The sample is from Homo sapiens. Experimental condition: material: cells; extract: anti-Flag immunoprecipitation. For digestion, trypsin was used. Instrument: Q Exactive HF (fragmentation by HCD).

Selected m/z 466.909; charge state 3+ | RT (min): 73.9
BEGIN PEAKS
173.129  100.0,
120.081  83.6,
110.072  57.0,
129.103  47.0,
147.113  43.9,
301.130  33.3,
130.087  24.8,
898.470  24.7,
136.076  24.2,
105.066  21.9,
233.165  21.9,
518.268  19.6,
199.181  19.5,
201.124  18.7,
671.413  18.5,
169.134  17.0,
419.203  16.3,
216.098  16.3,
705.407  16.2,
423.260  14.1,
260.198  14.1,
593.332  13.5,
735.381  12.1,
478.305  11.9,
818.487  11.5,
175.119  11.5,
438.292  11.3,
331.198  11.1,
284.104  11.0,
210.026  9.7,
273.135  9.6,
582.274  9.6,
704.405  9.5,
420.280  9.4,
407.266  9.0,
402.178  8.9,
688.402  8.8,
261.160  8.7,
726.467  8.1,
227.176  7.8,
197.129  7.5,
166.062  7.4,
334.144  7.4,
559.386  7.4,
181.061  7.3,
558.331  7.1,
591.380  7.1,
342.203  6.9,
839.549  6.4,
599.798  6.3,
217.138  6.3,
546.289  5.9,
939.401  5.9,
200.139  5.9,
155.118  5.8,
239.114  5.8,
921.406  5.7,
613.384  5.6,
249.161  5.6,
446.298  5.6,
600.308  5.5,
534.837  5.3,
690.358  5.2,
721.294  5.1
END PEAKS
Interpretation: SLYHGTFDAFIK (firm)
Explained intensity: 58%
Bonds covered: 8 of 11
Source protein: Solute carrier family 25 member 44 (SLC25A44, Q96H78)
Taxon: Homo sapiens
Precursor neutral mass: 1397.705 Da
Order taken from the database: S1-L2, G5-F7
Ions assigned: 147.113 y1 +K, 260.198 y2 +I, 407.266 y3 +F, 478.305 y4 +A, 593.332 y5 +D, 898.470 y8 +GTF, 518.268 y9^2 +H, 599.798 y10^2 +Y, 201.124 b2 +SL, 921.406 b8, 129.103 y1-H2O, 130.087 y1-NH3, 173.129 a2, 233.165 int FI-CO, 261.160 int FI, 273.135 int YH-CO, 301.130 int YH, 110.072 imm H, 120.081 imm F, 136.076 imm Y